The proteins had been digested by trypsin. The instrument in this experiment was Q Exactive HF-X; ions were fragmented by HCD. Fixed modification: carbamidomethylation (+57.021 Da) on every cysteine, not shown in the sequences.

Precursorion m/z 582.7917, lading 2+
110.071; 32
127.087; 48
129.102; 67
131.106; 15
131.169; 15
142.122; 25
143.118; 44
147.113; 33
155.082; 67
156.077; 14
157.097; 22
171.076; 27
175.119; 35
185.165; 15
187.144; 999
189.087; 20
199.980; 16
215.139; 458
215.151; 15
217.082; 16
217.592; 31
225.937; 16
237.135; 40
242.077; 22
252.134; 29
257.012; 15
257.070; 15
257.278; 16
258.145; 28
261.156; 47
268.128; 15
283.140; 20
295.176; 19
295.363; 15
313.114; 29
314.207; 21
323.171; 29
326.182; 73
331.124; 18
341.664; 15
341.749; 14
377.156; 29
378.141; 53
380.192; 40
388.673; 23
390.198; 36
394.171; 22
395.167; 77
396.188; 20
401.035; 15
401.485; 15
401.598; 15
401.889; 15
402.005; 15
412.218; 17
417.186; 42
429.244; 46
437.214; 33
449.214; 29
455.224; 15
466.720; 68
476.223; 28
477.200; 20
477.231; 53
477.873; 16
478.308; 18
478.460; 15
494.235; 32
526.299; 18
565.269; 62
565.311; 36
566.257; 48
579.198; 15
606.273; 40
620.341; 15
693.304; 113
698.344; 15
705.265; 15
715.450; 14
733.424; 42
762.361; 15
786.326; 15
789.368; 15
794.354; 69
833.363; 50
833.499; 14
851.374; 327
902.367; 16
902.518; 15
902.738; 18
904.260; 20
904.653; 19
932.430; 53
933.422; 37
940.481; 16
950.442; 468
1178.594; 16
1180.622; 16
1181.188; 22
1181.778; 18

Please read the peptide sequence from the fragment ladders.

The neutral mass of the precursor (m/z 582.7917, 2+) is 1163.569 Da.

Start at 19.018 (water plus a proton) and follow the y series from the C-terminus:
y1 147.113: +128.095 = K
y3 390.198: +243.085 = a gap that fits D + Q, or E + N, or G + W (order open)
y4 477.231: +87.033 = S
y5 606.273: +129.042 = E
y6 693.304: +87.031 = S
y7 794.354: +101.050 = T
y8 851.374: +57.020 = G
y9 950.442: +99.068 = V
Last y ion to MH+: 214.13 = a gap that fits L/I + T (order open)

Stepping through the b ions from the N-terminus, beginning from a proton (1.007):
b2 215.139: +214.132 = a gap that fits L/I + T (order open)
b3 314.207: +99.068 = V

Result: [214.132 Da]VGTSES[243.085 Da]K, incomplete where a mass is shown.

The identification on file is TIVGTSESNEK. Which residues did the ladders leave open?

214.132 Da is TI, whose residues add up to 214.132.
243.085 Da is NE, whose residues add up to 243.086.
Total: 1163.567 Da calculated, 1163.569 Da from the precursor.

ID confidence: firm
Annotation: 129.102 y1-18, 147.113 y1, 157.097 internal-VG, 171.076 internal-TS-18, 187.144 a2, 189.087 internal-TS, 215.139 b2, 217.082 internal-SE, 258.145 y2-18, 313.114 internal-ESN-18, 314.207 b3, 331.124 internal-ESN, 388.673 y7-18^2+, 390.198 y3, 417.186 y8-18^2+, 466.720 y9-18^2+, 477.231 y4, 606.273 y5, 693.304 y6, 794.354 y7, 833.363 y8-18, 851.374 y8, 932.430 y9-18, 933.422 y9-17, 950.442 y9